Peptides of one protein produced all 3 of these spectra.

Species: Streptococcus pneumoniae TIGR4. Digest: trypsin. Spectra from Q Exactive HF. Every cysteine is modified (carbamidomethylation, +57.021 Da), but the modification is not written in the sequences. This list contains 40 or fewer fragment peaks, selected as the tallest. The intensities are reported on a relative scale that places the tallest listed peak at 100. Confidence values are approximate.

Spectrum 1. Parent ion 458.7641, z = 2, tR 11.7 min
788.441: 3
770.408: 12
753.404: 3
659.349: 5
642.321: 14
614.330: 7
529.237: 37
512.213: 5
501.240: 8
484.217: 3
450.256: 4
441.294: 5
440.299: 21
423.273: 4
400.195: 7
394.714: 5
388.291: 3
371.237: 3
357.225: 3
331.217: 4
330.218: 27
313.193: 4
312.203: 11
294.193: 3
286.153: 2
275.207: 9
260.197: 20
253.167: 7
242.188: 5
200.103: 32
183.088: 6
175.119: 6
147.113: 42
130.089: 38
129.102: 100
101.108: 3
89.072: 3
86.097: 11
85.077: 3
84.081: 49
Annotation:
147.11 y1 +K
275.21 y2 +K
388.29 y3 +L
286.15 b2 +RE
400.20 b3 +N
529.24 b4 +E
642.32 b5 +L
770.41 b6 +K
129.10 y1-H2O
512.21 b4-NH3
501.24 a4
614.33 a5
450.26 p-NH3++
84.08 immonium K-NH3
86.10 immonium L/I
101.11 immonium K
Hits:
1. RENELKK (confidence 0.98)

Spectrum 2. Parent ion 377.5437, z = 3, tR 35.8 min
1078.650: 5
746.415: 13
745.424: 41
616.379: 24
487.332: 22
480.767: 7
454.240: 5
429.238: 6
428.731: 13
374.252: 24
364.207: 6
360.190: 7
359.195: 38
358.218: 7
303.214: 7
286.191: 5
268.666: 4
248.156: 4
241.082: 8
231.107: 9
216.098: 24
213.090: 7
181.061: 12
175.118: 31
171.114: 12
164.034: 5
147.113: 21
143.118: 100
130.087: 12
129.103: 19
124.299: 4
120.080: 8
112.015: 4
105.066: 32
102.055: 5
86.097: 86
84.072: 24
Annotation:
175.12 y1 +R
303.21 y2 +K
374.25 y3 +A
487.33 y4 +L
616.38 y5 +E
745.42 y6 +E
480.77 y8++ +SQ
171.11 b2 +GL
286.19 y2-NH3
364.21 y6-H2O++
428.73 y7-NH3++
143.12 a2
216.10 SQ internal
86.10 immonium L/I
102.06 immonium E
Hits:
1. GLSQEELAKR (confidence 0.99)

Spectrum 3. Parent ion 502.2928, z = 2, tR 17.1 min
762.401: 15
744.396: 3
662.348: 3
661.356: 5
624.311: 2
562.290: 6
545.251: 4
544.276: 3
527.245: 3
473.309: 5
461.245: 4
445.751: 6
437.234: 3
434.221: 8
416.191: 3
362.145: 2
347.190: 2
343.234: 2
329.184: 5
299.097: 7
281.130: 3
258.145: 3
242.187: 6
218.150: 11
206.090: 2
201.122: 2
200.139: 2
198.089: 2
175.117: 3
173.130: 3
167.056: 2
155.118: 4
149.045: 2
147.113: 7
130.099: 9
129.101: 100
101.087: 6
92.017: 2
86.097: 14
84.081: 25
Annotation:
147.11 y1 +K
218.15 y2 +A
347.19 y3 +E
434.22 y4 +S
562.29 y5 +Q
661.36 y6 +V
762.40 y7 +T
445.75 y8++ +K
242.19 b2 +IK
343.23 b3 +T
129.10 y1-H2O
200.14 y2-H2O
201.12 y2-NH3
329.18 y3-H2O
544.28 y5-H2O
545.25 y5-NH3
744.40 y7-H2O
437.23 y8-NH3++
84.08 immonium K-NH3
86.10 immonium L/I
Hits:
1. IKTVQSEAK (confidence 0.99)

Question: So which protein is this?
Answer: Large ribosomal subunit protein uL29 (rpmC, P0A483).

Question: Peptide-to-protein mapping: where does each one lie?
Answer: GLSQEELAKR (15-24), RENELKK (24-30), IKTVQSEAK (60-68).

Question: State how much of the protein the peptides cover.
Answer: They cover 25 of 68 residues (37%).